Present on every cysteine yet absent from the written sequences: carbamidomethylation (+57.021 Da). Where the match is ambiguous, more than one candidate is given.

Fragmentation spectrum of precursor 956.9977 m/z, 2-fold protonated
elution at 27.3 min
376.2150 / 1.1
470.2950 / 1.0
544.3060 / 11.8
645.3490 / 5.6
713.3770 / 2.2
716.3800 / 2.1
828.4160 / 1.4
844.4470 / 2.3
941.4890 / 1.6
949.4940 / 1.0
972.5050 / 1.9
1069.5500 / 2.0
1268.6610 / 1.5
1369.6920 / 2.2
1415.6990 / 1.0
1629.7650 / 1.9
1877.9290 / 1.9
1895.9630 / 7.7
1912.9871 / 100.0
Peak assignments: {"y3 +QTK": 376.22, "y5 +PA": 544.31, "y6 +T": 645.35, "y7 +A": 716.38, "y8 +Q": 844.45, "y9 +Q": 972.51, "y13": 1415.70, "b7": 713.38, "b8 +D": 828.42, "b9 +L": 941.49, "b10 +Q": 1069.55, "b12 +QA": 1268.66, "b13 +T": 1369.69, "precursor": 1912.99}
Call: VGVELSQDLQQATPAQTK (99%)
Modified residues: none
Matched intensity: 91%
Backbone bonds with an ion: 9 of 17
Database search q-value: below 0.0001
From protein: Uncharacterized protein (PDIGIT_LOCUS13744, A0A9W4XQI3)
Residues: 125-142
Organism: Periconia digitata
Neutral mass: 1911.981 Da

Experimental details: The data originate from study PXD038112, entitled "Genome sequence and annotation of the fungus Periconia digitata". The sample comes from Periconia digitata. Recorded for this sample: strain: Y3 (CNCM I-4278); material: mycelium. The proteins had been digested by trypsin. The measurements were made on timsTOF Pro.